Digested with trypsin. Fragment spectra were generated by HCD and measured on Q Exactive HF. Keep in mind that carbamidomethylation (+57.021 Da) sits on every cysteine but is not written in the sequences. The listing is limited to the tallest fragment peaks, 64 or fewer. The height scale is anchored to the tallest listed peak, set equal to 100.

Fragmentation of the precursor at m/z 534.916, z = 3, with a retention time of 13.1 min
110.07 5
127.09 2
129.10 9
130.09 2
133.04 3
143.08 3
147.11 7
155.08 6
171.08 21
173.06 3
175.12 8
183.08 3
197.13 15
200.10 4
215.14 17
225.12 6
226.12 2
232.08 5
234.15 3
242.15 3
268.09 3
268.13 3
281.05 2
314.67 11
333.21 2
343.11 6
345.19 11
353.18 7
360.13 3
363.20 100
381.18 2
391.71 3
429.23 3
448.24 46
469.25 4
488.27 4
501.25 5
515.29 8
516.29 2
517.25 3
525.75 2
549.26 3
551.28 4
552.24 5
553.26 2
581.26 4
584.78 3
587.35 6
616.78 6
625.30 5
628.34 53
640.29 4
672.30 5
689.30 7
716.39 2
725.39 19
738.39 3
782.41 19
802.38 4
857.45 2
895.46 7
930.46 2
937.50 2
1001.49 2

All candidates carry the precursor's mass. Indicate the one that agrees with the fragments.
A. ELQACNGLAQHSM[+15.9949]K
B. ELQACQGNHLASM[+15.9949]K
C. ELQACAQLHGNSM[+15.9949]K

Pick C, ELQACAQLHGNSM[+15.9949]K.

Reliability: high
Peak labels:
215.14,a2
129.10,y1-H2O
353.18,b3-H2O
147.11,y1
689.30,y6
225.12,b2-H2O
616.78,y11^2
552.24,y5
625.30,y6-CH4SO
672.30,y12-NH3^2
501.25,y9^2
110.07,imm(H)
802.38,y7
469.25,y9-CH4SO^2
581.26,y10^2
549.26,y10-CH4SO^2
584.78,y11-CH4SO^2
738.39,y7-CH4SO
133.04,imm(C(cam))
517.25,b9-H2O^2
381.18,y3
130.09,y1-NH3
1001.49,y9
930.46,y8